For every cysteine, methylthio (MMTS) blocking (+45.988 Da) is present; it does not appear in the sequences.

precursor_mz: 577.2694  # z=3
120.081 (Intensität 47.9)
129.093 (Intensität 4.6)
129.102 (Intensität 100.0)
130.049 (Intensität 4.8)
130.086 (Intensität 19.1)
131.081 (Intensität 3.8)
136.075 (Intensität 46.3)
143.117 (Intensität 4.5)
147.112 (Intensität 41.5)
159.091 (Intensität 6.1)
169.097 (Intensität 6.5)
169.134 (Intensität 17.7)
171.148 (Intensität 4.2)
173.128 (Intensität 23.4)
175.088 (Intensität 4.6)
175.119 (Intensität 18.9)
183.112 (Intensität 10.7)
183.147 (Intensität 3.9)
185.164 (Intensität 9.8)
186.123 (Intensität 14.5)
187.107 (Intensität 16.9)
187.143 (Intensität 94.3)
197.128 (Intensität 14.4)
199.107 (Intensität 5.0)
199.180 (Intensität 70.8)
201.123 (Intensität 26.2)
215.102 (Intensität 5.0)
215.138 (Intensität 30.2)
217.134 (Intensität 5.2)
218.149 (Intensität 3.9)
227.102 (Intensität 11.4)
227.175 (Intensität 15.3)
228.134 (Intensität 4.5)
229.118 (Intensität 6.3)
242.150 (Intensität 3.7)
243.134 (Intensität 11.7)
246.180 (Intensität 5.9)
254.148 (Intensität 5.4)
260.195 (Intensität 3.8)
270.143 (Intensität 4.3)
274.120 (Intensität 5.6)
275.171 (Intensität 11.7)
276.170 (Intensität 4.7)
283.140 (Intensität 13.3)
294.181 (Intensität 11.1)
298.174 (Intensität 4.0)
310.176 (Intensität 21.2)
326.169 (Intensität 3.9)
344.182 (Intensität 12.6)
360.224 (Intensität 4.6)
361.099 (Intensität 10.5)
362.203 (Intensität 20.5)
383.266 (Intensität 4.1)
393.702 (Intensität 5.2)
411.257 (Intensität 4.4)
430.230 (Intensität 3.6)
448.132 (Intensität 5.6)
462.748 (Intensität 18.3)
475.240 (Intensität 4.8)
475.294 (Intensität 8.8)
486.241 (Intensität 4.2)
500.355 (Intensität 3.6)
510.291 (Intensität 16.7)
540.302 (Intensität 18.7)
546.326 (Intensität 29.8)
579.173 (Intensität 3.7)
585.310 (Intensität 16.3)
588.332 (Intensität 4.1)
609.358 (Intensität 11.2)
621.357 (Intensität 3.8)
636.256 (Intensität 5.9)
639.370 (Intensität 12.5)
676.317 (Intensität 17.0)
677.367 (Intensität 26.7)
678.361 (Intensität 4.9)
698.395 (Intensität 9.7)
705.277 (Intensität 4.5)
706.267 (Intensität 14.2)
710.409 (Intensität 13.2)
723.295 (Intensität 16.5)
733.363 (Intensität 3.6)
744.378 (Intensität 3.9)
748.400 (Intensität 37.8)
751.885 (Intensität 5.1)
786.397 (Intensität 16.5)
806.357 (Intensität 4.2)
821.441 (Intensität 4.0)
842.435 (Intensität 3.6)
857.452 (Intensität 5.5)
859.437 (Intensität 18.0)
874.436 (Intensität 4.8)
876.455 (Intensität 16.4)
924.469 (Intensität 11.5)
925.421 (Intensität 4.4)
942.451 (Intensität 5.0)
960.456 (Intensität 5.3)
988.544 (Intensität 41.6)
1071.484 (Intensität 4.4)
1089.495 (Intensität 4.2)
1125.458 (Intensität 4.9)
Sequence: KFPCNSMQAMALSGAK - high, 99%
Modified residues: only the fixed ones | Theoretical neutral mass: 1728.7820 Da | Error: +2.5 ppm | Cleavages seen: 12 of 15 | Source protein: DNA-directed RNA polymerase I subunit RPA190 (RPA190, P10964) | Residues: 919-934 | Protein's organism: Saccharomyces cerevisiae | Stretches of unproven order: K1-F2, P3-N5
Ions assigned: 120.081 (Imm-F) | 129.102 (y1-H2O) | 130.086 (y1-NH3) | 147.112 (y1) | 201.123 (y2-NH3) | 218.149 (y2) | 274.120 (internal AMA) | 275.171 (y3) | 276.170 (b2) | 361.099 (internal PCN) | 362.203 (y4) | 448.132 (internal PCNS) | 475.294 (y5) | 546.326 (y6) | 579.173 (internal PCNSM) | 636.256 (b5) | 677.367 (y7) | 705.277 (b6-H2O) | 706.267 (b6-NH3) | 723.295 (b6) | 748.400 (y8) | 859.437 (y9-NH3) | 876.455 (y9)

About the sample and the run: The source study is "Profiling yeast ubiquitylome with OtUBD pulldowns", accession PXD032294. The sample was taken from Saccharomyces cerevisiae. The sample: material: whole cell lysate, affinity pulldown eluate; medium: YPD; time: mid-exponential phase. The proteins were cleaved with trypsin. Instrument of acquisition: Q Exactive.